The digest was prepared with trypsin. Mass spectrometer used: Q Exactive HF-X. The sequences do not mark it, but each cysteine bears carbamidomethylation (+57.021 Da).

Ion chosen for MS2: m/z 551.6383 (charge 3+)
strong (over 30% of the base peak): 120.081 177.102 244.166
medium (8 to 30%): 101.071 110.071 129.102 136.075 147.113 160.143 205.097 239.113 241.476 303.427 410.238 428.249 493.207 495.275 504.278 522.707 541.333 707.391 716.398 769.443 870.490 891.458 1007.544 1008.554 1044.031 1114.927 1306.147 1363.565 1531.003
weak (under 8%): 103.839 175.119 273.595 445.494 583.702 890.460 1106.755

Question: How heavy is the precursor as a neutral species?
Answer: The m/z less the proton mass (1.00728), all multiplied by 3, is 1651.893 Da.

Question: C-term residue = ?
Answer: Lysine, K.

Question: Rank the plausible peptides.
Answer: {"GFQSLIHTLDLPSPK": 0.99}

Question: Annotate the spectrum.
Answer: 147.113 = y1, 244.166 = y2, 428.249 = y4, 541.333 = y5, 769.443 = y7, 870.490 = y8, 1007.544 = y9, 504.278 = y9^2, 205.097 = b2, 129.102 = y1-H2O, 410.238 = y4-H2O, 495.275 = y9-H2O^2, 716.398 = y13-NH3^2, 177.102 = a2, 239.113 = HT internal, 101.071 = imm. Q, 110.071 = imm. H, 120.081 = imm. F, 1008.554 = y9+i

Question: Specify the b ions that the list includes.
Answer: b2.